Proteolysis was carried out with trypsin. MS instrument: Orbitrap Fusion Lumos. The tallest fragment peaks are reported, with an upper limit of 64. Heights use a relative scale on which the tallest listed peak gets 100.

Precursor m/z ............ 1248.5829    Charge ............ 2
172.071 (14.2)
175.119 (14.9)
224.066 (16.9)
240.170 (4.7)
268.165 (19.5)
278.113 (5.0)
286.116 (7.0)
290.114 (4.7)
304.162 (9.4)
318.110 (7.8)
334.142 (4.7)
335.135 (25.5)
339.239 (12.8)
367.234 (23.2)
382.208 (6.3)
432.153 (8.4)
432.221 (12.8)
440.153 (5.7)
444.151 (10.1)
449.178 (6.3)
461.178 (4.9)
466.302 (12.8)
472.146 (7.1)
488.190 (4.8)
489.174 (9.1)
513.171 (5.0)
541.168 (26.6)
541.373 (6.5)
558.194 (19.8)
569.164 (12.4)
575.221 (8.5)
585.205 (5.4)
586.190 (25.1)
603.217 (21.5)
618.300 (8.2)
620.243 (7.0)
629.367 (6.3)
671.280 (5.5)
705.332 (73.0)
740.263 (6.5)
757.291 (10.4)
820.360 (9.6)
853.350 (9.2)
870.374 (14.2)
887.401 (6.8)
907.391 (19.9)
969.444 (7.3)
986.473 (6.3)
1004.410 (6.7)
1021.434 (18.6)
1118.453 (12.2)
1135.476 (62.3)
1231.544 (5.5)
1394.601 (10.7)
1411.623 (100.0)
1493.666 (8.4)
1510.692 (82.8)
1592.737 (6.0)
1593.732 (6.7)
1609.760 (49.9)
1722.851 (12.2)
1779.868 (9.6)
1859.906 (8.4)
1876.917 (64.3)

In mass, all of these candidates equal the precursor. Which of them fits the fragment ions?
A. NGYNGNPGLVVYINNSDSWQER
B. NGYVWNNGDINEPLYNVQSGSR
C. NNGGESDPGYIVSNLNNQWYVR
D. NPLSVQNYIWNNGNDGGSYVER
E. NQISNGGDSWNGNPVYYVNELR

Choose A, NGYNGNPGLVVYINNSDSWQER. The number of matched b and y ions is 21 for A, 3 for B, 2 for C, 2 for D and 1 for E.

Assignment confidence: 0.99
Interpreted peaks: b2 172.071, y1 175.119, PGL internal 268.165, YN internal 278.113, NGN internal 286.116, y2 304.162, b3-17 318.110, b3 335.135, PGLV internal 367.234, NPGL internal 382.208, b4-17 432.153, y3 432.221, b4 449.178, PGLVV internal 466.302, b5-18 488.190, b5-17 489.174, b6-17 603.217, y4 618.300, b6 620.243, PGLVVY internal 629.367, y5 705.332, b8-17 757.291, y6 820.360, b9-17 870.374, b9 887.401, y7 907.391, b10-17 969.444, b10 986.473, y8-17 1004.410, y8 1021.434, y9-17 1118.453, y9 1135.476, y10-17 1231.544, y11-17 1394.601, y11 1411.623, y12-17 1493.666, y12 1510.692, y13-17 1592.737, y13-17 13C 1593.732, y13 1609.760, y14 1722.851, y15 1779.868, y16-17 1859.906, y16 1876.917